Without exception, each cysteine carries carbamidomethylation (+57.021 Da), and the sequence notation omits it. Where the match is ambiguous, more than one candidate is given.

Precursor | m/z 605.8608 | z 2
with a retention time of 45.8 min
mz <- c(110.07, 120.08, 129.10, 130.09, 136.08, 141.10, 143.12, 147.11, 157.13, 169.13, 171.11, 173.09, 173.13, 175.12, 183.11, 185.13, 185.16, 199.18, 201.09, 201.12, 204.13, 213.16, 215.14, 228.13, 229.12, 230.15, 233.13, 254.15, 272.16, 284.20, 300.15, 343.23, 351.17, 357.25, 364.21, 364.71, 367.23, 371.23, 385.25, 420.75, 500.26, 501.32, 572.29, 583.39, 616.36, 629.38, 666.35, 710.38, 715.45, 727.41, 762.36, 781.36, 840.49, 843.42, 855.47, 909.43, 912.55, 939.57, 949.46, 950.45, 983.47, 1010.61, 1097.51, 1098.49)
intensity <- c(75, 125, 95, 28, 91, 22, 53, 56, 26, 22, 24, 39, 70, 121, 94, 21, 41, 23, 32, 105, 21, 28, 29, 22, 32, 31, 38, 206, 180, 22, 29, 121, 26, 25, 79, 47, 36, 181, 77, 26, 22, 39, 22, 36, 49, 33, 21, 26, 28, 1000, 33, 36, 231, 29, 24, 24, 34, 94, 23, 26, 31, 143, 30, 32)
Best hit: VTAVIPEVNIR (0.99)
Precursor error: -0.9 ppm
Neutral mass: 1209.707 Da
Order not shown by the fragments: V1-T2, P6-E7, V8-I10
Identified fragments:
  143.12 internal AV-CO
  171.11 internal AV
  173.09 internal TA
  173.13 a2
  175.12 y1
  183.11 b2-H2O
  185.16 internal VI-CO
  201.12 b2
  213.16 internal VI
  228.13 internal NI
  229.12 internal EV
  254.15 b3-H2O
  272.16 b3
  284.20 internal AVI
  343.23 a4
  364.21 y6 2+
  371.23 b4
  385.25 internal TAVI
  420.75 y7 2+
  501.32 y4
  710.38 y6-NH3
  727.41 y6
  840.49 y7
  939.57 y8

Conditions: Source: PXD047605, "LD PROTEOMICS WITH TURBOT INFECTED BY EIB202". Organism(s): Scophthalmus maximus. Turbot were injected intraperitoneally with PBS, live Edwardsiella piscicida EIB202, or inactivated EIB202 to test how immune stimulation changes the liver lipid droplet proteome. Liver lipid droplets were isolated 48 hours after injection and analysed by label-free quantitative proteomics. Recorded for this sample: material: liver lipid droplets; time: 48 hours post-injection; treatment: PBS injection (control). The digest was prepared with trypsin. Instrument: Q Exactive HF; fragmentation: HCD.